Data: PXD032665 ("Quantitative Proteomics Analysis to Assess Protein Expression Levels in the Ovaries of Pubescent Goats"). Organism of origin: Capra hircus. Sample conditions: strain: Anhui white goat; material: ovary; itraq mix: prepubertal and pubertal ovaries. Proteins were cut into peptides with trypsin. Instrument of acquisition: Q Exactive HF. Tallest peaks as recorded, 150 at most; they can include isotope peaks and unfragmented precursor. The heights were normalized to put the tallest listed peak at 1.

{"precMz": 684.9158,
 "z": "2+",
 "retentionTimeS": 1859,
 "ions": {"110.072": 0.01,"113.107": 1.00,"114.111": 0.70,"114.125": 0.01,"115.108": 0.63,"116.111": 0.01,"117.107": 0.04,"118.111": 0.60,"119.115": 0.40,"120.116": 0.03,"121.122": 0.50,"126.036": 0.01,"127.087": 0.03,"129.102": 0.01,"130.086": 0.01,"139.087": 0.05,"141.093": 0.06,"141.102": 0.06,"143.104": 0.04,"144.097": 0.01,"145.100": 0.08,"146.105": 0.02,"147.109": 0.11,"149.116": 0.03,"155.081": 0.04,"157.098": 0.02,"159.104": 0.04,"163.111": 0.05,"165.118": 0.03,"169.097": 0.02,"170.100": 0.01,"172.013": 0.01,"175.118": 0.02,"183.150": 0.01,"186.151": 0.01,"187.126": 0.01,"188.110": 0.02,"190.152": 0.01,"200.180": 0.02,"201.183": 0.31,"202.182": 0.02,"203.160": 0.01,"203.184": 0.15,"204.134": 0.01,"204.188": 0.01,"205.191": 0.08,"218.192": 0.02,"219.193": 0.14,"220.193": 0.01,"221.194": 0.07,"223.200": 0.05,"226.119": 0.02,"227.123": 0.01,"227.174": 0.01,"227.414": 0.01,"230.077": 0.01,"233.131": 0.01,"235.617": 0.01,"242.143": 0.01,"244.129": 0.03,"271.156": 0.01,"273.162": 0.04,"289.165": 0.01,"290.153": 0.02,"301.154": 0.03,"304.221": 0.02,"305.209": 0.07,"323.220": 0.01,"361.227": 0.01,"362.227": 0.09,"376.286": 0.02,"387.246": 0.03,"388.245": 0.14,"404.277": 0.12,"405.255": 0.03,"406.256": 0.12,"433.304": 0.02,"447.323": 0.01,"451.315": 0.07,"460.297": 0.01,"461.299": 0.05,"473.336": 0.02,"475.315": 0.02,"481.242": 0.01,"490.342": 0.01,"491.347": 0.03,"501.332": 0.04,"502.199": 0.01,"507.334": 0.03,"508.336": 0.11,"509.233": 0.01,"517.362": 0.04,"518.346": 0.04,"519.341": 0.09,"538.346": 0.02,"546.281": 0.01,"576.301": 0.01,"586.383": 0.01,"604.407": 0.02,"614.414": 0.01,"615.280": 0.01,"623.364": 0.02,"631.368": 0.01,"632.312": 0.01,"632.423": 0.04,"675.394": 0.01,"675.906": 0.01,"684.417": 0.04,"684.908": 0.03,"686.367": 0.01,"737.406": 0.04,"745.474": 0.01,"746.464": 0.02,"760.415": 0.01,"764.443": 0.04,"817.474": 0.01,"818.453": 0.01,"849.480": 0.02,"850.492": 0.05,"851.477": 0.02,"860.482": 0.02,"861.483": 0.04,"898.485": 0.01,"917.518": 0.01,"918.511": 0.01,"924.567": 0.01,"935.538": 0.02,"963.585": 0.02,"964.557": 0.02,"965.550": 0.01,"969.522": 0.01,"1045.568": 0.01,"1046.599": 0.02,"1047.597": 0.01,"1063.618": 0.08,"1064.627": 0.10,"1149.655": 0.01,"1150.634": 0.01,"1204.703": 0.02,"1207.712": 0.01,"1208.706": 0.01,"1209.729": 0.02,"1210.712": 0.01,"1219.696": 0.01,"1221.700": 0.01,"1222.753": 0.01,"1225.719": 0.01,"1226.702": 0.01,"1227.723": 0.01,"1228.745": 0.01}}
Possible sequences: {"[+304.2054]-TILNN[+0.9840]GK[+304.2054]": "99%"}
Elemental formula: C46[13C]14H105N15[15N]2O18 | Theoretical neutral mass: 1367.8234 Da | Precursor mass error: -4.6 ppm | Bonds covered: 6 of 6 | Precursor neutral mass: 1367.817 Da | Residues whose order the peaks leave open: none
Peak assignments: 451.315 y1, 508.336 y2, 623.364 y3, 737.406 y4, 850.492 y5, 963.585 y6, 406.256 b1, 519.341 b2, 632.423 b3, 746.464 b4, 861.483 b5, 433.304 y1-H2O, 501.332 b2-H2O, 614.414 b3-H2O, 491.347 a2, 675.906 prec-H2O²⁺, 305.209 whole tag, 113.107 reporter, 114.111 reporter, 115.108 reporter, 116.111 reporter, 117.107 reporter, 118.111 reporter, 119.115 reporter, 120.116 reporter, 121.122 reporter